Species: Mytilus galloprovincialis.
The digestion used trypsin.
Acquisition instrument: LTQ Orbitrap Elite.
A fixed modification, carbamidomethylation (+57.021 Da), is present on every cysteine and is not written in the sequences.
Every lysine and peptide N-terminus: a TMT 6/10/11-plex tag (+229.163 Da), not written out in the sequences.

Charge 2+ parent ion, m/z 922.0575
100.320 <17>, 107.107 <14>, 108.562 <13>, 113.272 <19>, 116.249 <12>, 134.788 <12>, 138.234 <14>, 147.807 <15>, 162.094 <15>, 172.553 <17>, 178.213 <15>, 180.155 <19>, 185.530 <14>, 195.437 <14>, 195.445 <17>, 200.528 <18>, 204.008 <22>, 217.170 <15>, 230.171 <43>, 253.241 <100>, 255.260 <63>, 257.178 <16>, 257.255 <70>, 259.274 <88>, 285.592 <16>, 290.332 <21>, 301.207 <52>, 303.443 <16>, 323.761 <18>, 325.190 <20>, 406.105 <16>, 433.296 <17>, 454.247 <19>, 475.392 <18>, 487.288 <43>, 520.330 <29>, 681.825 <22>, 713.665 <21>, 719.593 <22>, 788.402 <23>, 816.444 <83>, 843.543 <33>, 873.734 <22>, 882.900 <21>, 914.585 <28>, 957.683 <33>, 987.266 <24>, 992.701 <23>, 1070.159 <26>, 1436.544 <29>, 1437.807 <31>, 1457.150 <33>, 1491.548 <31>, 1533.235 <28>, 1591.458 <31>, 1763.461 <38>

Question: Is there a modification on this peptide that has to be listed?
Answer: Nope.

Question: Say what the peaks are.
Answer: 433.296 y2 +GK, 520.330 y3 +S, 843.543 y6 +PLI, 914.585 y7 +A, 301.207 b1 +A, 487.288 b2 +W, 816.444 b5 +VTE, 230.171 intact tag

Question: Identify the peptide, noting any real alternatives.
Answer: AWVTEIAPLISGK
ID confidence: 99%

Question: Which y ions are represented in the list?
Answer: y2, y3, y6 and y7.

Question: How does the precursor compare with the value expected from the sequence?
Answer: A theoretical m/z of 922.0583 puts the error at -0.9 ppm.